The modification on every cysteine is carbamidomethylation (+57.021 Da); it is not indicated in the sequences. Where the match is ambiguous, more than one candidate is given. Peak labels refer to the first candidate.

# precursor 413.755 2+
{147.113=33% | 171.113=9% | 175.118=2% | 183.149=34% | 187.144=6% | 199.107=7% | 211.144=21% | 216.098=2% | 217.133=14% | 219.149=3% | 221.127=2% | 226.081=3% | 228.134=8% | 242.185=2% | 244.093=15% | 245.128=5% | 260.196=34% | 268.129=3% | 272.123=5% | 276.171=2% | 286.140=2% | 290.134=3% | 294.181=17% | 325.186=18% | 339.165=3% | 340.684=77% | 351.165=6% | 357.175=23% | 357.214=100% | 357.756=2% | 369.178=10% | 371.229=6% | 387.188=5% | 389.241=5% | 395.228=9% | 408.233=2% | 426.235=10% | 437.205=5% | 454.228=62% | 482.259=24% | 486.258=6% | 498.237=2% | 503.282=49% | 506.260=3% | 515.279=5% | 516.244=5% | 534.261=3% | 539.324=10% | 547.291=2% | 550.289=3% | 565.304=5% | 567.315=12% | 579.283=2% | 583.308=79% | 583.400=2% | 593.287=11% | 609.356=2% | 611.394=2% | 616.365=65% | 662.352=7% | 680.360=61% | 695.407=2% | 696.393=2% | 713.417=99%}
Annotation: 357.214 [y6++] | 713.417 [y6] | 616.365 [y5] | 454.228 [int. PLNE] | 503.282 [y4] | 183.149 [a2] | 260.196 [y2] | 147.113 [y1] | 357.175 [int. LNE] | 211.144 [b2] | 325.186 [int. PLN] | 244.093 [int. NE] | 567.315 [b5] | 228.134 [int. LN] | 371.229 [y3-H2O] | 486.258 [y4-NH3] | 389.241 [y3] | 550.289 [b5-NH3] | 339.165 [int. LNE-H2O] | 226.081 [int. NE-H2O] | 242.185 [y2-H2O] | 696.393 [y6-NH3] | 695.407 [y6-H2O] | 216.098 [int. NE-CO]
Best candidate: IPLNEIK
Match probability: 98%
Formula: C38H67N9O11 | Theoretical neutral mass: 825.4960 Da | Backbone bonds with an ion: 6 of 6
Another precursor seems to contribute: FPTSTFK, 2+, precursor 414.22. Ions: 245.128 [b2] | 294.181 [y2] | 395.228 [y3] | 482.259 [y4] | 583.308 [y5] | 680.360 [y6]

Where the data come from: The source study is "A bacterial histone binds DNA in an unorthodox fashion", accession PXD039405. Sample details: organism: Bdellovibrio bacteriovorus; material: cells; extract: whole cell extract; method: Q Exactive, HCD, 120 min gradient. Cleaved with trypsin. The peptide ions were fragmented by HCD.